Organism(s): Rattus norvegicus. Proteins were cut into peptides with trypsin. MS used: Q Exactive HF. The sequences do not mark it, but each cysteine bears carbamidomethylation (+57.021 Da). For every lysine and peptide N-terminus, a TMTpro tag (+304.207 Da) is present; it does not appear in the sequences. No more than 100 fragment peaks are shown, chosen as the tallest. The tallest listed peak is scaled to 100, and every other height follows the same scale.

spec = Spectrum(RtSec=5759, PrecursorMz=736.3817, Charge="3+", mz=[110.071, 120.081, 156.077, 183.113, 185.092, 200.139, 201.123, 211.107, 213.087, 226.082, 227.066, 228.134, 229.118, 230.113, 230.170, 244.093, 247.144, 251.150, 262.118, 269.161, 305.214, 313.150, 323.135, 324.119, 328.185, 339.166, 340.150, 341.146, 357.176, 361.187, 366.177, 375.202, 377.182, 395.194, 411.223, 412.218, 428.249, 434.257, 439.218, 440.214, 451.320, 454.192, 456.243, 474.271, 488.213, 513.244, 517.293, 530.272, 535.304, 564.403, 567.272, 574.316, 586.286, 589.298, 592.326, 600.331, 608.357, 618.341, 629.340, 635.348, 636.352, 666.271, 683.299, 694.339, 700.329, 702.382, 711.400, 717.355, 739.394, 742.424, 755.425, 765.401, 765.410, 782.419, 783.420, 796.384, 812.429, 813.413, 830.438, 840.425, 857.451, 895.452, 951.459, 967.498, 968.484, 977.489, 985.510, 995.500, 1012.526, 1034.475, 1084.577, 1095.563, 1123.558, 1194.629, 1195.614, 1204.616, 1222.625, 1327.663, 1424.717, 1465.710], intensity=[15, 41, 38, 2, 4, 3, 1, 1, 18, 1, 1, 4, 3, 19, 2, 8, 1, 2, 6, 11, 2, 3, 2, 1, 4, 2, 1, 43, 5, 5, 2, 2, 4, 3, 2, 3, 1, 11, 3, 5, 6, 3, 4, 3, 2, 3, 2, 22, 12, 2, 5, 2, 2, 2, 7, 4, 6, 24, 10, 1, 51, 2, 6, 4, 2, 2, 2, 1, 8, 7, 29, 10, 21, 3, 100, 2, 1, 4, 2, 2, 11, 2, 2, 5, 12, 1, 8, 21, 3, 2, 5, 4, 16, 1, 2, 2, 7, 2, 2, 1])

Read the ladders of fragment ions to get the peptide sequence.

Precursor neutral mass is 2206.123 Da (m/z 736.3817, charge state 3+).

The y-ion series, read from the C-terminus, with a start of 19.018 (water plus a proton):
y1 156.077: +137.059 = H
y2 269.161: +113.084 = L/I
y4 530.272: +261.111 = a gap, perhaps F + N
y5 629.340: +99.068 = V
y6 742.424: +113.084 = L/I
y7 857.451: +115.027 = D
y8 985.510: +128.059 = Q
y9 1084.577: +99.067 = V
y11 1327.663: +243.086 = a gap, perhaps D + Q, or E + N, or G + W
y12 1424.717: +97.054 = P
MH+ exceeds the last y ion by 782.41, corresponding to an unread stretch

From the N-terminus, the b series, with one proton (1.007) as its origin:
b1 434.257: +433.250 = E with the terminal +304.21
b2 535.304: +101.047 = T
b3 636.352: +101.048 = T
b4 783.420: +147.068 = F
b6 995.500: +212.080 = a gap, perhaps D + P
b7 1123.558: +128.058 = Q
b8 1222.625: +99.067 = V
b10 1465.710: +243.085 = a gap, perhaps D + Q, or E + N, or G + W

The complement of y 1327.663 lies 115.03 from b 995.500: D

Combined: ETTFPDQVQDLV[261.111 Da]LH. These steps give only the mass of each gap. L = Leu or Ile.

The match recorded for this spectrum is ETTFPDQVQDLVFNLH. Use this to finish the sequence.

FN weighs 261.111, for the gap of 261.111.
The whole peptide comes to 2206.123 Da, against 2206.123 measured.

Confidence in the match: firm
Peaks accounted for:
| m/z | ion |
|---|---|
| 783.420 | b4 |
| 636.352 | b3 |
| 341.146 | int PDQ |
| 120.081 | Imm-F |
| 156.077 | y1 |
| 755.425 | a4 |
| 618.341 | b3-H2O |
| 530.272 | y4 |
| 765.410 | b4-H2O |
| 995.500 | b6 |
| 213.087 | int PD |
| 1123.558 | b7 |
| 110.071 | Imm-H |
| 535.304 | b2 |
| 968.484 | y8-NH3 |
| 434.257 | b1 |
| 269.161 | y2 |
| 857.451 | y7 |
| 629.340 | y5 |
| 985.510 | y8 |
| 244.093 | int DQ |
| 742.424 | y6 |
| 1222.625 | b8 |
| 262.118 | int FN |
| 683.299 | int PDQVQD |
| 608.357 | a3 |
| 967.498 | y8-H2O |
| 357.176 | int QDL |
| 1084.577 | y9 |
| 361.187 | int VFN |
| 440.214 | int PDQV |
| 456.243 | int VQDL |
| 185.092 | int PD-CO |
| 328.185 | int DLV |
| 228.134 | int QV |
| 1095.563 | a7 |
| 200.139 | int QV-CO |
| 513.244 | y4-NH3 |
| 229.118 | int DL |
| 474.271 | int LVFN |
| 1424.717 | y12 |
| 305.214 | tag ion |
| 517.293 | b2-H2O |
| 1195.614 | y10-NH3 |
| 840.425 | y7-NH3 |
| 1204.616 | b8-H2O |
| 251.150 | y2-H2O |
| 375.202 | int FNL |
| 488.213 | int FPDQ |
| 1327.663 | y11 |
| 366.177 | y3-NH3 |
| 1465.710 | b10 |
| 1194.629 | y10-H2O |
| 977.489 | b6-H2O |
| 201.123 | int DL-CO |
| 247.144 | int VF |